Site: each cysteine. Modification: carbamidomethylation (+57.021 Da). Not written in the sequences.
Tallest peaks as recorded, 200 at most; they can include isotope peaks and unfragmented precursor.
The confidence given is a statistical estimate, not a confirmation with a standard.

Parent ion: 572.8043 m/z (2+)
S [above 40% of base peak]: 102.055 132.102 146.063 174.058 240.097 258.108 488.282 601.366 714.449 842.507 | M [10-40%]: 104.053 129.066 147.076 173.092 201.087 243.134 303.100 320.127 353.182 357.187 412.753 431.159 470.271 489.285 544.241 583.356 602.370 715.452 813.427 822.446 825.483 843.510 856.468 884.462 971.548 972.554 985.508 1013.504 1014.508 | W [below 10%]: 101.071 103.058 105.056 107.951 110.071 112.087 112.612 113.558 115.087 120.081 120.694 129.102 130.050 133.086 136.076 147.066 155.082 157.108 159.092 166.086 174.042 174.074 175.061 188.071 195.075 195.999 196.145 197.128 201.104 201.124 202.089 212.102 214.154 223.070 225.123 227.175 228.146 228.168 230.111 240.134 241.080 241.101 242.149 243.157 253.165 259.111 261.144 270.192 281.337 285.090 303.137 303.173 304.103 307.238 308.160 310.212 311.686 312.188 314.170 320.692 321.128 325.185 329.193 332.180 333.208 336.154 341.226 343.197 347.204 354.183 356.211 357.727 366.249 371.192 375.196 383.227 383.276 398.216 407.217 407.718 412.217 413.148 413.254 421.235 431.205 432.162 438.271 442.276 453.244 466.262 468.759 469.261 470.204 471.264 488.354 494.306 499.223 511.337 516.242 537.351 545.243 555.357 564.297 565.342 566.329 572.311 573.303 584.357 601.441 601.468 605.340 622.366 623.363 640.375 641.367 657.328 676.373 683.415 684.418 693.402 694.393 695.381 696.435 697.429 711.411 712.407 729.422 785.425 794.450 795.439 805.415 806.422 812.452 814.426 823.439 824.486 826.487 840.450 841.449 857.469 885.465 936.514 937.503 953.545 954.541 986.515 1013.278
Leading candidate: [Acetyl]-MEQLLRAEL
How sure: 99%
PTMs: acetylation on the N-terminus
Mass error: -1.5 ppm
Share of listed intensity explained: 79%
Bond coverage: 8 of 8
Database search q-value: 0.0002
Protein: Fructosamine-3-kinase (FN3K, Q9H479)
Protein's organism: Homo sapiens
Stretches of unproven order: none
Ions assigned:
* 101.071 = imm. Q
* 102.055 = imm. E
* 103.058 = imm. E iso1
* 104.053 = imm. M
* 105.056 = imm. M iso1
* 112.087 = imm. R-NH3
* 132.102 = y1+
* 146.063 = a1+
* 147.066 = a1+ iso1
* 173.092 = AE-CO internal
* 174.058 = b1+
* 175.061 = b1+ iso1
* 201.087 = AE internal
* 202.089 = AE internal iso1
* 214.154 = QL-CO internal
* 227.175 = LL internal
* 228.146 = RA internal
* 230.111 = EQ-CO internal
* 240.097 = EQ-H2O internal
* 241.101 = EQ-H2O internal iso1
* 242.149 = QL internal
* 243.134 = y2-H2O+
* 258.108 = EQ internal
* 259.111 = EQ internal iso1
* 261.144 = y2+
* 270.192 = LR internal
* 285.090 = b2-H2O+
* 303.100 = b2+
* 304.103 = b2+ iso1
* 314.170 = y3-H2O+
* 332.180 = y3+
* 353.182 = EQL-H2O internal
* 354.183 = EQL-H2O internal iso1
* 357.187 = RAE internal
* 357.727 = y6++
* 371.192 = EQL internal
* 383.276 = LLR internal
* 398.216 = b6-H2O++
* 407.217 = b6++
* 407.718 = b6++ iso1
* 412.753 = y7-H2O++
* 413.148 = b3-H2O+
* 413.254 = y7-H2O++ iso1
* 431.159 = b3+
* 432.162 = b3+ iso1
* 470.271 = y4-H2O+
* 488.282 = y4+
* 489.285 = y4+ iso1
* 511.337 = QLLR internal
* 544.241 = b4+
* 545.243 = b4+ iso1
* 583.356 = y5-H2O+
* 584.357 = y5-H2O+ iso1
* 601.366 = y5+
* 602.370 = y5+ iso1
* 657.328 = b5+
* 696.435 = y6-H2O+
* 697.429 = y6-NH3+
* 714.449 = y6+
* 715.452 = y6+ iso1
* 813.427 = b6+
* 814.426 = b6+ iso1
* 825.483 = y7-NH3+
* 826.487 = y7-NH3+ iso1
* 842.507 = y7+
* 843.510 = y7+ iso1
* 856.468 = a7+
* 857.469 = a7+ iso1
* 884.462 = b7+
* 885.465 = b7+ iso1
* 953.545 = y8-H2O+
* 954.541 = y8-H2O+ iso1
* 971.548 = y8+
* 972.554 = y8+ iso1
* 985.508 = a8+
* 986.515 = a8+ iso1
* 1013.504 = b8+
* 1014.508 = b8+ iso1

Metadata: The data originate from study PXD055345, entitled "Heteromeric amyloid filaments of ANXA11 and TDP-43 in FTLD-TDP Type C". This sample is of Homo sapiens origin. Experimental condition: material: prefrontal cortex, sarkosyl-insoluble filament extract; clinical group: FTLD-TDP type C; extract: sarkosyl-insoluble, chymotrypsin digest; fraction: 4. Cleavage enzyme: chymotrypsin. Run on Q Exactive Plus, fragmented with HCD.